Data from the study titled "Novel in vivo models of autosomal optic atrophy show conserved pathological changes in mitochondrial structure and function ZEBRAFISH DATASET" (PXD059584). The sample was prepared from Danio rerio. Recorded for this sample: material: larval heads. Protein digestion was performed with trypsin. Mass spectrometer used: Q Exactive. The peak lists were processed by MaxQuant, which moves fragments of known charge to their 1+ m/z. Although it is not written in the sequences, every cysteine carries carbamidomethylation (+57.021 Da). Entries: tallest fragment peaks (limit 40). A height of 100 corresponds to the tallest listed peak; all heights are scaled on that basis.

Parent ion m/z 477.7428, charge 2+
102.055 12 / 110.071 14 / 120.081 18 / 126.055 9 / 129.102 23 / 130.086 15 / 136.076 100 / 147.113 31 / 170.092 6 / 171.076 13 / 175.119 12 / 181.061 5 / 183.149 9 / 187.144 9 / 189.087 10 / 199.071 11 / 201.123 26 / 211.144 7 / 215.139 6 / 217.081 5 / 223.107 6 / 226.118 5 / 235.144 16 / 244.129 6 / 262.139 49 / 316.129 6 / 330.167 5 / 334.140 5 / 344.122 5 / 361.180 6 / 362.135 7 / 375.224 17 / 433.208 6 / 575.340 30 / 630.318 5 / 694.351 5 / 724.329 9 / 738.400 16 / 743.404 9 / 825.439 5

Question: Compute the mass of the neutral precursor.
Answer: With 1.00728 as the proton mass, (m/z − 1.00728) × 2 = 953.471 Da.

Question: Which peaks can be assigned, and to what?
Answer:
  147.11 y(1) +K
  262.14 y(2) +D
  375.22 y(3) +L
  575.34 y(5) +VT
  738.40 y(6) +Y
  825.44 y(7) +S
  217.08 b(2) +ES
  129.10 y(1)-H2O
  130.09 y(1)-NH3
  244.13 y(2)-H2O
  199.07 b(2)-H2O
  362.14 b(3)-H2O
  102.06 a(1)
  189.09 a(2)
  187.14 TL-CO internal
  201.12 VT internal
  215.14 TL internal
  330.17 TLD internal
  136.08 imm Y

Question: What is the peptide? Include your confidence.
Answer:
  ESYVTLDK, probability 0.90
  ESIYSLDK, probability 0.05

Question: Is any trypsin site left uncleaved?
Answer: None were missed.